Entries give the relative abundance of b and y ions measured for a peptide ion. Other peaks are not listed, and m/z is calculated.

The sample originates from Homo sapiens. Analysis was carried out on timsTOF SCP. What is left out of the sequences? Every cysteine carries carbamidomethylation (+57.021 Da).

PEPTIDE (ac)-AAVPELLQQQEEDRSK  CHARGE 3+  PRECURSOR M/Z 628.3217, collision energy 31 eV
(574.271, 74) [y9 2+]
(623.340, 64) [b6]
(630.813, 100) [y10 2+]
(634.315, 26) [y5]
(751.876, 50) [y12 2+]
(763.358, 35) [y6]
(800.402, 82) [y13 2+]
(891.417, 55) [y7]
(1019.475, 34) [y8]

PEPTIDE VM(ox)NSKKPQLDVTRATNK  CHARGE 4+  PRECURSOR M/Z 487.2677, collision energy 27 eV
(448.186, 37) [b4]
(509.288, 69) [y9 2+]
(576.281, 32) [b5]
(621.844, 100) [y11 2+]
(690.389, 21) [y6]
(749.939, 47) [y13 2+]
(793.455, 68) [y14 2+]
(904.485, 11) [y8]

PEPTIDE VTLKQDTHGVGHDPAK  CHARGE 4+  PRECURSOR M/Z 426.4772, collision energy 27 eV
(315.203, 57) [y3]
(362.193, 80) [y7 2+]
(430.230, 95) [y4]
(459.233, 57) [y9 2+]
(568.807, 47) [b11 2+]
(570.361, 40) [b5]
(624.310, 55) [y6]
(631.300, 18) [y12 2+]
(695.347, 100) [y13 2+]
(723.378, 51) [y7]
(780.400, 37) [y8]
(917.459, 39) [y9]
(1133.533, 16) [y11]